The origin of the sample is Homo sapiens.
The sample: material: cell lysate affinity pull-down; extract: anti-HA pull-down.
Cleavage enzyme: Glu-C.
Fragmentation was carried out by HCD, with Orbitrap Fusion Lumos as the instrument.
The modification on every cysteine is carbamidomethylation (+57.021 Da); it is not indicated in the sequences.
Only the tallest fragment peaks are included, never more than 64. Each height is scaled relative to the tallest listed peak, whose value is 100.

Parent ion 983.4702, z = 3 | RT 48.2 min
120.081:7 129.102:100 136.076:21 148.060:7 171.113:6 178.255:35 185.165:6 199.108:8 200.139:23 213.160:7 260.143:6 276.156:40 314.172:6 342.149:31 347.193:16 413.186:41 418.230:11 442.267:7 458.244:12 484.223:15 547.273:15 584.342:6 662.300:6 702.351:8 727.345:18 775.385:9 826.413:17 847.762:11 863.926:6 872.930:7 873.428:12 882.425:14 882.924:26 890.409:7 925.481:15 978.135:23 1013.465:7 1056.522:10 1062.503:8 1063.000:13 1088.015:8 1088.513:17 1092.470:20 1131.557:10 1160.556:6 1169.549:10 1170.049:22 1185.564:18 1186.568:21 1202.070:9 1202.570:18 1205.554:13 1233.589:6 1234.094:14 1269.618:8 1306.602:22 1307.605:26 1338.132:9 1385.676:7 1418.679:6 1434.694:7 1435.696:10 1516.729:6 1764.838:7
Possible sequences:
#1 [Gln->pyro-Glu]-QMVAAKDVVMEPTMKTLSDDLDEAAKE (confidence 99%)
Modifications: cyclisation to pyroglutamate on the N-terminus | Chemical formula: C124H206N30O46S3 | Mass error: +0.8 ppm | Matched intensity: 49% | Bonds covered: 20 of 26 | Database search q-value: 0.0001 | Protein: RNA cytidine acetyltransferase (NAT10, Q9H0A0) | Species: Homo sapiens | Neutral mass: 2947.389 Da | Order taken from the database: Q1-V3, K6-D7, P12-M14, S18-D19
Labelled peaks:
y1	148.060
y2	276.156
DVV internal	314.172
b3	342.149
y3	347.193
b4	413.186
y4	418.230
KDVV internal	442.267
PTMK internal	458.244
b5	484.223
y5	547.273
y6	662.300
b7	727.345
y7	775.385
b8	826.413
y16++	882.425
y16++ 13C	882.924
y8	890.409
b9	925.481
b10	1056.522
y10	1092.470
b11	1185.564
b11 13C	1186.568
y11	1205.554
y12	1306.602
y12 13C	1307.605
y13	1434.694
y13 13C	1435.696